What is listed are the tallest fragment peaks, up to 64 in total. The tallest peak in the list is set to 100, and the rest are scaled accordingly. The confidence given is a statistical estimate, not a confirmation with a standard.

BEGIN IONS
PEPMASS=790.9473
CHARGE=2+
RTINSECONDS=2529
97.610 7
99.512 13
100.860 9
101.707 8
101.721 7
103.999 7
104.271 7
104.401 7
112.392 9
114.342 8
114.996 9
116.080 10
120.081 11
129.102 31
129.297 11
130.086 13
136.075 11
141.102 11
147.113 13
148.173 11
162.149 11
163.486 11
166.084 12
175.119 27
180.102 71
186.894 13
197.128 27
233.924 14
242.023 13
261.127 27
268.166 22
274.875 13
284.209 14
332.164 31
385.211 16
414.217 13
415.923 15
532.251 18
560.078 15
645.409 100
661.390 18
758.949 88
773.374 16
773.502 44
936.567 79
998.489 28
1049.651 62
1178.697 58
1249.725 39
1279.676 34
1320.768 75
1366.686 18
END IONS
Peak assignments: 175.119 [y(1)], 645.409 [y(5)], 773.502 [y(6)], 936.567 [y(7)], 1049.651 [y(8)], 1178.697 [y(9)], 1249.725 [y(10)], 1320.768 [y(11)], 261.127 [b(2)], 332.164 [b(3)], 197.128 [b(2)-CH4SO], 268.166 [b(3)-CH4SO], 758.949 [parent-CH4SO++], 385.211 [int(AAEL)], 120.081 [Imm-F], 136.075 [Imm-Y]
ID: LM[Oxidation]AAELYKPFIIR (99%)
Modified residues: oxidation on M2; Chemical formula: C75H121N17O18S; Intensity explained: 57%; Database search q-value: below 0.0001; Source protein: DNA-directed RNA polymerase subunit beta' (rpoC, A0A2G9IHY2); Position in protein: 394-406; Observed mass: 1579.880 Da; Order not fixed by the main ion series: L1-M2, P9-I12

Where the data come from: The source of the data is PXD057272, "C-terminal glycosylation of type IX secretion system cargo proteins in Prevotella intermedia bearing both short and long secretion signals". The specimen is from Prevotella intermedia ATCC 25611 = DSM 20706. Recorded for this sample: strain: ATCC 25611; medium: brain-heart infusion and tryptic soy broth with hemin, vitamin K and cysteine; time: 24 h growth. The protein sample was treated with trypsin for digestion. Instrument for these spectra: Orbitrap Fusion Lumos.